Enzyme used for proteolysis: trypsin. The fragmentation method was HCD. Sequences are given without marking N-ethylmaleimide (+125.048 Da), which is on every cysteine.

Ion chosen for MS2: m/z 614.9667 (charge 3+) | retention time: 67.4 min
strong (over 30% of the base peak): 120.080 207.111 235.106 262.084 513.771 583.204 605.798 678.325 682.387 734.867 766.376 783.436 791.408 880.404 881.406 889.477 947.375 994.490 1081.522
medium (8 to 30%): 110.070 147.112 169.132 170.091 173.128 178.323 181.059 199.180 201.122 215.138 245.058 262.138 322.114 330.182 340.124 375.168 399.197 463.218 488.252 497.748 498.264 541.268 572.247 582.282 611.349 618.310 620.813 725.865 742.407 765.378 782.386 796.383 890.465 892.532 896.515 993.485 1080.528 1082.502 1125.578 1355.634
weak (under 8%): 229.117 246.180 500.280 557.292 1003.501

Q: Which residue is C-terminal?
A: Residue: lysine (K).

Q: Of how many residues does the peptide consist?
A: The peptide has 17 residues.

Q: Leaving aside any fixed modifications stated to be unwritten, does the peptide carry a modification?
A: Yes. Present: oxidation on M2.

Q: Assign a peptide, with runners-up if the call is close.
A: NM[+15.9949]ILDDGGDLTALVHDK
Reliability: very high, 99%

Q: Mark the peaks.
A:
immonium H	110.070
y1	147.112
b2-17	245.058
b2	262.084
y2	262.138
b3	375.168
y3	399.197
b4	488.252
y4	498.264
y5	611.349
y12(2+)	620.813
y13(2+)	678.325
y6	682.387
y14-18(2+)	725.865
y14(2+)	734.867
y7	783.436
y15(2+)	791.408
y8	896.515
b9	947.375
y11	1125.578
y13	1355.634

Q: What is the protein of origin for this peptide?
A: Adenosylhomocysteinase (AAT19DRAFT_12912, A0A2T0AD12, Rhodotorula toruloides), residues 124 to 140 (shared; other genes: 3).

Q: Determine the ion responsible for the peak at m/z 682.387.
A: m/z: 682.387 | Ion: y6 | Description: the last 6 residues (ALVHDK), charge 1+